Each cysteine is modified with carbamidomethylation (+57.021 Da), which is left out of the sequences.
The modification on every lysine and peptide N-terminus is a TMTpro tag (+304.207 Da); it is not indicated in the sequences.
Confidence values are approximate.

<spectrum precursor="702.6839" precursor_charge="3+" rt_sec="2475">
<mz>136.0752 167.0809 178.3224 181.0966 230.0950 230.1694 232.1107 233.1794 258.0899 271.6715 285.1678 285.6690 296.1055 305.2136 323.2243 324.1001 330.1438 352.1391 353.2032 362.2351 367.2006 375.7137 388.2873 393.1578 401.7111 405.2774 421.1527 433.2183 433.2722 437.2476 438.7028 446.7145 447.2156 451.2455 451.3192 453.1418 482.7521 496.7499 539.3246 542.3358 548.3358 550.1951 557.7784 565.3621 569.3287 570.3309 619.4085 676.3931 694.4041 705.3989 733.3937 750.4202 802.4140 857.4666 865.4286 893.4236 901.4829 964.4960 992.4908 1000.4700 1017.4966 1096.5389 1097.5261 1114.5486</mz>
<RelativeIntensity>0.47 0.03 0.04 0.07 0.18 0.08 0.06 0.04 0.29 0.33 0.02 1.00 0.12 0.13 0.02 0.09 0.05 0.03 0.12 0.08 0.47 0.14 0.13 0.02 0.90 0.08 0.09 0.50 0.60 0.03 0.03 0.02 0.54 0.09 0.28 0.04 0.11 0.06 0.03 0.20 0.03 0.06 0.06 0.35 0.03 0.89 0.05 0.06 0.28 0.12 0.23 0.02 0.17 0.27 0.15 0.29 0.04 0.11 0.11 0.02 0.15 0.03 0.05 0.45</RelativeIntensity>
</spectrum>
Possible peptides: {"GAHYCVPCYENK": 0.99}
Chemical formula: C80[13C]14H142N20[15N]4O26S2; Monoisotopic mass: 2105.0320 Da; Error: -1.0 ppm; Intensity explained: 73%; Taxon: Homo sapiens; Order taken from the database: none
Ion assignments:
451.32  y1
565.36  y2
694.40  y3
857.47  y4
1017.50  y5
1114.55  y6
557.78  y6²⁺
362.24  b1
433.27  b2
570.33  b3
285.67  b3²⁺
733.39  b4
367.20  b4²⁺
893.42  b5
447.22  b5²⁺
992.49  b6
496.75  b6²⁺
548.34  y2-NH3
676.39  y3-H2O
1000.47  y5-NH3
1096.54  y6-H2O
1097.53  y6-NH3
405.28  a2
542.34  a3
705.40  a4
865.43  a5
964.50  a6
230.10  int(PC-CO)
258.09  int(PC)
296.11  int(YC-CO)
324.10  int(YC)
421.15  int(PCY)
453.14  int(CYE)
550.20  int(PCYE)
136.08  imm. Y
305.21  tag ion

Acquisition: Sampled organism(s): Homo sapiens. Sample conditions: strain: SK-N-BE(2)C; material: cells; medium: DMEM with 10% fetal bovine serum; mixed conditions: Regorafenib vs DMSO vehicle, DHODH shRNA knockdown vs LacZ control; fraction: fraction 7. Digestion: trypsin. These are HCD spectra acquired on Orbitrap Fusion Lumos.